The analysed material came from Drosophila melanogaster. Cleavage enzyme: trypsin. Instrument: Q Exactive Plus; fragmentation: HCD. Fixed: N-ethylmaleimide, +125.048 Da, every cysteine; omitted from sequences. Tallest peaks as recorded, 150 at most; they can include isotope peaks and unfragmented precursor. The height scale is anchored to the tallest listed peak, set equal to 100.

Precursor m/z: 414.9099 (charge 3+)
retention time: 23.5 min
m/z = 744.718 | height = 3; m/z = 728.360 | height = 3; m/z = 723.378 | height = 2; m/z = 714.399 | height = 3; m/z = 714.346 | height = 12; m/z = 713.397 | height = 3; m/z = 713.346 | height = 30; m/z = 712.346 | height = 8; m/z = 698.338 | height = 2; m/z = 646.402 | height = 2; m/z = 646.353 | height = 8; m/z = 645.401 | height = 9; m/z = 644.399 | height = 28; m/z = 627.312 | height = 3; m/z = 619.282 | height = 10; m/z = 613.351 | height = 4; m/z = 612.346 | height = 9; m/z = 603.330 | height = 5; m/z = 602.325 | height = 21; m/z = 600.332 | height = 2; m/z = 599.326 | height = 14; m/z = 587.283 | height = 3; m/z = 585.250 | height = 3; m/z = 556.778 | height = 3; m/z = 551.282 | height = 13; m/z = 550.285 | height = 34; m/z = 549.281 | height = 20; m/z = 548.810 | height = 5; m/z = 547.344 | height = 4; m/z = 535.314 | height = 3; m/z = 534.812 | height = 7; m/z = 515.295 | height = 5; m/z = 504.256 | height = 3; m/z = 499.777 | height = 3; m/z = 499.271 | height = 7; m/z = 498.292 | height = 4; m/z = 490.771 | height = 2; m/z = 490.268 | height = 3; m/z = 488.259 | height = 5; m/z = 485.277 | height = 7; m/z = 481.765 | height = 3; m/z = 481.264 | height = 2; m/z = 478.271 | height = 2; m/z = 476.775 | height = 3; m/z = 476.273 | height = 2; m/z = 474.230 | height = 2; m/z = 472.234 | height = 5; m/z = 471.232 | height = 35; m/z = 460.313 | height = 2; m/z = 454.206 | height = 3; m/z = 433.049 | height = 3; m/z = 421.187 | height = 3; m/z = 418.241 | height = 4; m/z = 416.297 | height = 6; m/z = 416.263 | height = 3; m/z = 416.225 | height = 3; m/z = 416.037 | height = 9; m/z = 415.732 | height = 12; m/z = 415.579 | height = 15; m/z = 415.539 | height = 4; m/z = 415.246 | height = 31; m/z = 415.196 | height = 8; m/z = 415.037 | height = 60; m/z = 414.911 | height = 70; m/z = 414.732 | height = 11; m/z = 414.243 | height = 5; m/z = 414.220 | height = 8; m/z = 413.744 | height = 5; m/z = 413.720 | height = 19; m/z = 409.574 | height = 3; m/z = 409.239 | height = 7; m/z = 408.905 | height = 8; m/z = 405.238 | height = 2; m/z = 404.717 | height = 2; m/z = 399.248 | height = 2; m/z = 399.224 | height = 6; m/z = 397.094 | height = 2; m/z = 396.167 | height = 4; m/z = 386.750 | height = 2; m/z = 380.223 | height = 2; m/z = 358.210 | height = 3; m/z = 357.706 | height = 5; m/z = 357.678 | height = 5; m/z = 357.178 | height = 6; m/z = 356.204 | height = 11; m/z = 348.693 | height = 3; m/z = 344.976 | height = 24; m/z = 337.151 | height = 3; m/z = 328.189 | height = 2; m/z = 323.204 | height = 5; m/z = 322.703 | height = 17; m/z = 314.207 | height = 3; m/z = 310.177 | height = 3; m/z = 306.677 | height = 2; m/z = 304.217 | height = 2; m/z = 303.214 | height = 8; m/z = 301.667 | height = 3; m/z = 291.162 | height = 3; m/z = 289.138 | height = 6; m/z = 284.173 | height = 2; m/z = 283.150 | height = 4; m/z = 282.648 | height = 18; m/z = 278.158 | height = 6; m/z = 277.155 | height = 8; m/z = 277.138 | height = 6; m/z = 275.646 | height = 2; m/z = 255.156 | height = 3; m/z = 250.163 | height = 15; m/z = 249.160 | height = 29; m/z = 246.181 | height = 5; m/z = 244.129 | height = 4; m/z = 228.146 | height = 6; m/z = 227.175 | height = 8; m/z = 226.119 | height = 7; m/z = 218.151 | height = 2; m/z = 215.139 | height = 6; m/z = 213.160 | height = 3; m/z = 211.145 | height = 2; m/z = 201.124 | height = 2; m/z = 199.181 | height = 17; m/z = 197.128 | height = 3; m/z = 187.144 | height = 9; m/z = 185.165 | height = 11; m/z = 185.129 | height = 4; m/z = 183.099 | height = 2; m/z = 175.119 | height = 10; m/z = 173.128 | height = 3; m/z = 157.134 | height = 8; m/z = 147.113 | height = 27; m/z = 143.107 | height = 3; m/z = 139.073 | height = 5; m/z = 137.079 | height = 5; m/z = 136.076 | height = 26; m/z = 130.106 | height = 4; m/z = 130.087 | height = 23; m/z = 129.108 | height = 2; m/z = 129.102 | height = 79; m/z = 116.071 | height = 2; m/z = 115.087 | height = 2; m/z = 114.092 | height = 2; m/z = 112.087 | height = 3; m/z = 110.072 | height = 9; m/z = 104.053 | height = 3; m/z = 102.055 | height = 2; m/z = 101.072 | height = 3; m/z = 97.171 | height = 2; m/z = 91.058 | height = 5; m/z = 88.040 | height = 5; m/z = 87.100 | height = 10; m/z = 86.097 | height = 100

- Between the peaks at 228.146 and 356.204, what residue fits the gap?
  Spacing 128.058 -> glutamine (Q), residue mass 128.059.

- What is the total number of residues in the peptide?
  The peptide has 11 residues.

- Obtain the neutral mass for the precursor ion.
  Evaluating 3 × (m/z − 1.00728) gives 1241.708 Da.

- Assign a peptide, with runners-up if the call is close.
  1) RAQDKPSTLVK, 0.99

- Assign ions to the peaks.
  86.097  imm. L/I
87.100  imm. L/I 13C
88.040  imm. D
101.072  imm. Q
112.087  imm. R-17
129.102  y1-18
130.087  y1-17
130.106  y1-18 13C
147.113  y1
228.146  b2
246.181  y2
291.162  b5-18^2
314.207  int TLV
322.703  y6^2
323.204  y6^2 13C
348.693  b6^2
356.204  b3
386.750  y7^2
399.224  int PSTL
408.905  precursor-18^3
409.239  precursor-18^3 13C
409.574  precursor-18^3 13C2
414.911  precursor^3
415.246  precursor^3 13C
415.579  precursor^3 13C2
454.206  b4-17
460.313  y4
471.232  b4
472.234  b4 13C
490.268  b9-18^2
490.771  b9-18^2 13C
498.292  int PSTLV
499.271  b9^2
534.812  y10-18^2
535.314  y10-18^2 13C
547.344  y5
548.810  b10^2
599.326  b5
600.332  b5 13C
644.399  y6
645.401  y6 13C
646.402  y6 13C2

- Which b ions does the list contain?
  b2, b3, b4, b5, b6, b9 and b10.

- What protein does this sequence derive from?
  LD18904p (schlank, Q9W423), residues 125 to 135.

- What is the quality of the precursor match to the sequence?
  The theoretical value, m/z 414.9103, yields a relative error of -1.1 ppm.